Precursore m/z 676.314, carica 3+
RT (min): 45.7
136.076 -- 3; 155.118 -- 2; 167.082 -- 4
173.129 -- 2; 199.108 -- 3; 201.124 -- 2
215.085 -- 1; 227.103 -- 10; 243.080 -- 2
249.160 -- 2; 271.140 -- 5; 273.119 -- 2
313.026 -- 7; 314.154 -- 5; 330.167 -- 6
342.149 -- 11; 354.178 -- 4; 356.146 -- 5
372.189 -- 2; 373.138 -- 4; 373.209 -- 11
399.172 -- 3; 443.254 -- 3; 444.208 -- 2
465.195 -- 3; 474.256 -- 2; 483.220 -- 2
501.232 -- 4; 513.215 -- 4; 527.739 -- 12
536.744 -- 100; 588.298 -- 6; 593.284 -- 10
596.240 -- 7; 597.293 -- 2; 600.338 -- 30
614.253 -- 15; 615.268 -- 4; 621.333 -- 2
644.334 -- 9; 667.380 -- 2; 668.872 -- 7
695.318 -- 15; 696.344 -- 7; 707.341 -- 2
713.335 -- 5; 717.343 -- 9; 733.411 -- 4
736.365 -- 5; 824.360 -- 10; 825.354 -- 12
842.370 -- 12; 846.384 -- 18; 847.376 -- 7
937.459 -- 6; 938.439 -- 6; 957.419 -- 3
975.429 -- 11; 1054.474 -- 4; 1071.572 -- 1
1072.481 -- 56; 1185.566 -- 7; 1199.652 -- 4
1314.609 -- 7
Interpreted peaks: y3 +PEK = 373.209 | y4 +T = 474.256 | y5 +N = 588.298 | y6 +E = 717.343 | y7 +E = 846.384 | y8 +E = 975.429 | y9 +P = 1072.481 | y9²⁺ = 536.744 | y10 +L = 1185.566 | y10²⁺ = 593.284 | y11 +E = 1314.609 | y12²⁺ +V = 707.341 | b2 +[-17.0265]-QM = 243.080 | b3 +V = 342.149 | b4 +G = 399.172 | b5 +N = 513.215 | b7 +TV = 713.335 | b8 +E = 842.370 | y8-H2O = 957.419 | y9-H2O = 1054.474 | y9-H2O²⁺ = 527.739 | b7-H2O = 695.318 | b8-H2O = 824.360 | b8-NH3 = 825.354 | b9-NH3 = 938.439 | a2 = 215.085 | a3 = 314.154 | int TV-CO = 173.129 | int TP = 199.108 | int TV = 201.124 | int PE = 227.103 | int VGN = 271.140 | int GNT = 273.119 | int TVE = 330.167 | int PEE = 356.146 | int VGNT = 372.189 | int EEN = 373.138 | int TVEL = 443.254 | int NTVE = 444.208
Putative IDs:
- [-17.0265]-QMVGNTVELPEEENTPEK - secure, 99%
Modifications: cyclisation to pyroglutamate on the N-terminus | Chemical formula: C85H135N21O34S | Monoisotopic mass: 2025.9201 Da | Bonds covered: 14 of 17 | Source protein: Neuronal calcium sensor 1 (NCS1, P62166) | Position in protein: 130-147 | Species: Homo sapiens

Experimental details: Sample from Homo sapiens. The method of fragmentation was HCD.